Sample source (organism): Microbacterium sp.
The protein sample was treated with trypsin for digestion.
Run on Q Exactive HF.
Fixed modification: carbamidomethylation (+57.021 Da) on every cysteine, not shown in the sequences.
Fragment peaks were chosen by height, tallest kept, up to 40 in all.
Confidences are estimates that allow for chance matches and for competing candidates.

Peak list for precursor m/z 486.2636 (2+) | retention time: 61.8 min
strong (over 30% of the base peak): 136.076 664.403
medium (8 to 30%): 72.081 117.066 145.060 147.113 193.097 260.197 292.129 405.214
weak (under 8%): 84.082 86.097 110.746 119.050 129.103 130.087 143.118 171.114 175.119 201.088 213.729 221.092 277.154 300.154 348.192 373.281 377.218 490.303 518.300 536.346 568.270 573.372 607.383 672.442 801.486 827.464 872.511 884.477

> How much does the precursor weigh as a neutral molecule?
It is 970.513 Da, since (m/z − 1.00728) × 2 gives that value.

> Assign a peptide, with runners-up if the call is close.
SGYGAYLLK
Conf.: confident, 99%

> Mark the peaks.
147.113: y1, 260.197: y2, 373.281: y3, 536.346: y4, 607.383: y5, 664.403: y6, 827.464: y7, 884.477: y8, 145.060: b2, 129.103: y1-H2O, 130.087: y1-NH3, 117.066: a2, 193.097: internal GY-CO, 221.092: internal GY, 277.154: internal YL, 292.129: internal YGA, 348.192: internal AYL, 405.214: internal GAYL, 84.082: imm(K-NH3), 86.097: imm(L/I), 136.076: imm(Y)

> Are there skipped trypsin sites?
There are none.

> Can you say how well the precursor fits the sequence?
Expected m/z 486.2635; deviation +0.3 ppm.